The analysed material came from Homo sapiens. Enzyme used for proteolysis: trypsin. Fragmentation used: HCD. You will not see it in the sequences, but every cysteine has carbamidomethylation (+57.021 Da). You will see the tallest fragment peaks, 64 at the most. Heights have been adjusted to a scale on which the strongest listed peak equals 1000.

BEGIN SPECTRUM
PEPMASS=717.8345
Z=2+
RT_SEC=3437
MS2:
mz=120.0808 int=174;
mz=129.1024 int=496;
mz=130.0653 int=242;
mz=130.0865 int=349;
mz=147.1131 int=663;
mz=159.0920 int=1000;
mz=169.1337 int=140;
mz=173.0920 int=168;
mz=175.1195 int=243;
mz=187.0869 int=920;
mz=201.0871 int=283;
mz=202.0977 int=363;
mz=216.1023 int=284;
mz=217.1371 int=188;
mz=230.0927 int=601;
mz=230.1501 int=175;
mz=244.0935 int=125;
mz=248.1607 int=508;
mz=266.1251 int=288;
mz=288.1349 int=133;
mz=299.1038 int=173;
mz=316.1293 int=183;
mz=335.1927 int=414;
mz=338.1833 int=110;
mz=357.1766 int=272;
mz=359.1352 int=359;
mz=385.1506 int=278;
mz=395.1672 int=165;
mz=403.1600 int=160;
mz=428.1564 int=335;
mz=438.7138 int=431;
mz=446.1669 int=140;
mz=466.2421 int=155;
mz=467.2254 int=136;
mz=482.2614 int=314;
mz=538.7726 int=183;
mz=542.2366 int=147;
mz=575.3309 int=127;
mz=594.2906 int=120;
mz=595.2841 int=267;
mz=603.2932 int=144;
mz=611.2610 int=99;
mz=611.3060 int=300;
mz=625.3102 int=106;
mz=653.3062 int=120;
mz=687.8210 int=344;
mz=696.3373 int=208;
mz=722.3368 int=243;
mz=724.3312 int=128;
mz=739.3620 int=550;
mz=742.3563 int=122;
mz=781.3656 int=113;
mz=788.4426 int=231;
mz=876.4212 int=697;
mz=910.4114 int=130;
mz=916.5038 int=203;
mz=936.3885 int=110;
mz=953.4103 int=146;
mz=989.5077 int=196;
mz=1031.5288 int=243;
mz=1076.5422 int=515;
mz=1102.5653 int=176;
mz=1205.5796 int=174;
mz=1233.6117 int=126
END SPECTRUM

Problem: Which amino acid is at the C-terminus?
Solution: Lysine (K).

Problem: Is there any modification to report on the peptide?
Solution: Yes; carbamylation on the N-terminus.

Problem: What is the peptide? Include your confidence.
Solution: [Carbamyl]-WESLHQEFSTK
Conf.: 0.99

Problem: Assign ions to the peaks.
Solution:
120.0808: Imm-F
129.1024: y1-H2O
130.0865: y1-NH3
147.1131: y1
159.0920: Imm-W
202.0977: a1
230.0927: b1
230.1501: y2-H2O
248.1607: y2
266.1251: internal HQ
335.1927: y3
338.1833: internal SLH
359.1352: b2
395.1672: internal HQE
428.1564: b3-H2O
438.7138: y7^2
446.1669: b3
466.2421: internal SLHQ
467.2254: internal ESLH
482.2614: y4
538.7726: y9^2
542.2366: internal HQEF
594.2906: y10-H2O^2
603.2932: y10^2
611.3060: y5
722.3368: y6-NH3
739.3620: y6
876.4212: y7
936.3885: b7-NH3
953.4103: b7
989.5077: y8
1076.5422: y9
1205.5796: y10

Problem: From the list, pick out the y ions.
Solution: y1, y2, y3, y4, y5, y6, y7, y8, y9 and y10.

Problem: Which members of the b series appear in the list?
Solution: b1, b2, b3 and b7.